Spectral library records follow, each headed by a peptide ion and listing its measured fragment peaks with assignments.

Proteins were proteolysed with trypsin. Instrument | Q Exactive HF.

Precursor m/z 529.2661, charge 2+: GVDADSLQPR
m/z=120.081 i=27,
m/z=129.066 i=7,
m/z=129.102 i=100 id=a2,
m/z=130.051 i=5,
m/z=130.065 i=9,
m/z=130.087 i=13,
m/z=133.061 i=5,
m/z=136.064 i=6,
m/z=136.076 i=33,
m/z=141.102 i=5,
m/z=143.118 i=6,
m/z=147.113 i=16,
m/z=155.081 i=9,
m/z=156.077 i=13,
m/z=157.096 i=7 id=b2,
m/z=158.092 i=9 id=y1-NH3,
m/z=159.077 i=11,
m/z=159.091 i=6,
m/z=167.080 i=6,
m/z=169.097 i=7,
m/z=171.077 i=6,
m/z=171.112 i=7,
m/z=173.092 i=18,
m/z=173.129 i=6,
m/z=175.119 i=30 id=y1,
m/z=181.060 i=5,
m/z=184.108 i=5,
m/z=185.091 i=5,
m/z=187.071 i=8,
m/z=187.108 i=5,
m/z=187.145 i=6,
m/z=195.113 i=9,
m/z=199.108 i=9,
m/z=200.138 i=6,
m/z=212.102 i=7,
m/z=216.098 i=5,
m/z=218.668 i=8,
m/z=221.103 i=12,
m/z=223.107 i=6,
m/z=226.154 i=6,
m/z=240.134 i=7,
m/z=244.165 i=10,
m/z=246.156 i=6,
m/z=249.098 i=8,
m/z=253.164 i=5,
m/z=255.145 i=12 id=y2-NH3,
m/z=272.127 i=5 id=b3,
m/z=272.171 i=11 id=y2,
m/z=286.140 i=5 id=internal-VDA,
m/z=302.815 i=7,
m/z=347.227 i=6,
m/z=379.197 i=7,
m/z=588.347 i=6,
m/z=600.344 i=13 id=y5,
m/z=620.314 i=6,
m/z=631.379 i=9,
m/z=660.341 i=7,
m/z=712.373 i=5,
m/z=715.364 i=6 id=y6,
m/z=745.418 i=8,
m/z=749.369 i=5,
m/z=842.470 i=12,
m/z=846.416 i=6,
m/z=901.425 i=9 id=y8
ID confidence: 99%

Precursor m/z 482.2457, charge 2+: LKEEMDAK
m/z=120.081 i=3,
m/z=127.087 i=2,
m/z=128.107 i=3,
m/z=129.102 i=100 id=y1-H2O,
m/z=130.050 i=2,
m/z=130.087 i=12 id=y1-NH3,
m/z=136.076 i=8,
m/z=147.113 i=13 id=y1,
m/z=155.082 i=2,
m/z=155.118 i=2,
m/z=156.077 i=3,
m/z=157.098 i=2,
m/z=158.093 i=2,
m/z=167.081 i=2,
m/z=173.093 i=2,
m/z=173.128 i=30,
m/z=173.144 i=2,
m/z=175.119 i=14,
m/z=186.124 i=2,
m/z=197.128 i=3,
m/z=200.140 i=3 id=y2-H2O,
m/z=201.124 i=5 id=y2-NH3,
m/z=216.155 i=2,
m/z=216.177 i=2,
m/z=218.150 i=26 id=y2,
m/z=225.099 i=2,
m/z=231.098 i=3,
m/z=235.119 i=2,
m/z=240.134 i=5,
m/z=241.081 i=2,
m/z=242.185 i=3 id=b2,
m/z=244.164 i=2,
m/z=247.076 i=5,
m/z=255.145 i=4,
m/z=258.146 i=2,
m/z=259.092 i=5,
m/z=272.171 i=20,
m/z=284.172 i=2,
m/z=318.113 i=2 id=internal-MDA,
m/z=333.177 i=6 id=y3,
m/z=355.221 i=2,
m/z=358.107 i=2 id=internal-EMD-H2O,
m/z=370.134 i=3,
m/z=371.230 i=3 id=b3,
m/z=372.123 i=5,
m/z=376.115 i=2 id=internal-EMD,
m/z=387.189 i=2 id=internal-KEE,
m/z=409.229 i=5,
m/z=412.736 i=3,
m/z=426.731 i=3,
m/z=453.329 i=7,
m/z=464.216 i=9 id=y4,
m/z=487.148 i=3,
m/z=492.185 i=3,
m/z=505.157 i=2 id=internal-EEMD,
m/z=575.252 i=2 id=y5-H2O,
m/z=593.257 i=5 id=y5,
m/z=633.255 i=3,
m/z=704.294 i=5 id=y6-H2O,
m/z=722.300 i=15 id=y6,
m/z=746.322 i=3,
m/z=763.349 i=21,
m/z=850.400 i=5 id=y7,
m/z=852.458 i=3
ID confidence: 99%

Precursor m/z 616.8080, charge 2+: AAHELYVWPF
m/z=120.081 i=56 id=Imm-F,
m/z=129.102 i=25,
m/z=130.065 i=22,
m/z=132.102 i=13,
m/z=136.075 i=27 id=Imm-Y,
m/z=140.750 i=14,
m/z=159.091 i=45 id=Imm-W,
m/z=187.086 i=13,
m/z=219.174 i=22,
m/z=263.139 i=100 id=y2,
m/z=267.110 i=13 id=internal-HE,
m/z=280.140 i=22 id=b3,
m/z=302.844 i=25,
m/z=409.181 i=34 id=b4,
m/z=522.271 i=16 id=b5,
m/z=598.895 i=15,
m/z=685.324 i=25 id=b6,
m/z=933.019 i=13,
m/z=1050.711 i=14
ID confidence: 99%

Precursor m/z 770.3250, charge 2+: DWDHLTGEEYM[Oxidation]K
m/z=120.081 i=41,
m/z=129.102 i=100 id=y1-H2O,
m/z=130.066 i=11,
m/z=130.086 i=17 id=y1-NH3,
m/z=136.076 i=47 id=Imm-Y,
m/z=143.118 i=17,
m/z=147.112 i=30 id=y1,
m/z=156.076 i=14,
m/z=159.091 i=10 id=Imm-W,
m/z=166.086 i=16,
m/z=169.133 i=9,
m/z=171.113 i=10,
m/z=172.115 i=30,
m/z=173.091 i=8,
m/z=175.119 i=9,
m/z=187.071 i=9,
m/z=191.793 i=8,
m/z=212.139 i=16,
m/z=217.136 i=47,
m/z=218.983 i=11,
m/z=225.099 i=9,
m/z=230.080 i=9,
m/z=230.149 i=34 id=y2-CH4SO,
m/z=240.134 i=9,
m/z=245.130 i=13,
m/z=247.111 i=8,
m/z=251.150 i=10,
m/z=253.092 i=24,
m/z=254.154 i=8,
m/z=274.118 i=21 id=a2,
m/z=294.147 i=19 id=y2,
m/z=316.113 i=10 id=internal-GEE,
m/z=393.211 i=22 id=y3-CH4SO,
m/z=418.240 i=15,
m/z=457.211 i=12 id=y3,
m/z=522.255 i=11 id=y4-CH4SO,
m/z=526.204 i=26 id=a4,
m/z=554.197 i=33 id=b4,
m/z=558.336 i=12,
m/z=639.287 i=11 id=a5,
m/z=667.287 i=20 id=b5,
m/z=687.379 i=9,
m/z=708.312 i=12,
m/z=758.407 i=12,
m/z=809.358 i=30,
m/z=810.373 i=12,
m/z=873.369 i=14 id=y7,
m/z=922.451 i=10 id=y8-CH4SO,
m/z=923.445 i=18,
m/z=954.383 i=14 id=b8,
m/z=1070.515 i=12,
m/z=1083.438 i=20 id=b9
ID confidence: 99%

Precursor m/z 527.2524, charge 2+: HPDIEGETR
m/z=120.082 i=39,
m/z=129.102 i=100,
m/z=140.772 i=30,
m/z=175.120 i=36 id=y1,
m/z=213.088 i=34 id=internal-PD,
m/z=234.135 i=56,
m/z=235.118 i=92 id=b2,
m/z=268.135 i=27,
m/z=276.167 i=67 id=y2,
m/z=332.137 i=56 id=b3-H2O,
m/z=462.229 i=62 id=y4,
m/z=531.148 i=28,
m/z=591.268 i=35 id=y5,
m/z=704.359 i=75 id=y6,
m/z=784.710 i=30,
m/z=819.377 i=43 id=y7,
m/z=916.438 i=57 id=y8,
m/z=917.470 i=38
ID confidence: 99%

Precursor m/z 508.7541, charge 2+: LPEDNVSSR
m/z=129.102 i=74,
m/z=136.075 i=22,
m/z=175.119 i=48 id=y1,
m/z=187.107 i=25 id=internal-VS,
m/z=199.107 i=68 id=internal-PE-CO,
m/z=208.775 i=20,
m/z=218.335 i=34,
m/z=227.102 i=32 id=internal-PE,
m/z=257.566 i=20,
m/z=337.883 i=24,
m/z=342.127 i=38 id=internal-PED,
m/z=349.182 i=37 id=y3,
m/z=448.250 i=35 id=y4,
m/z=562.296 i=41 id=y5,
m/z=598.312 i=26,
m/z=677.321 i=96 id=y6,
m/z=806.358 i=100 id=y7,
m/z=855.315 i=21,
m/z=903.412 i=61 id=y8
ID confidence: 99%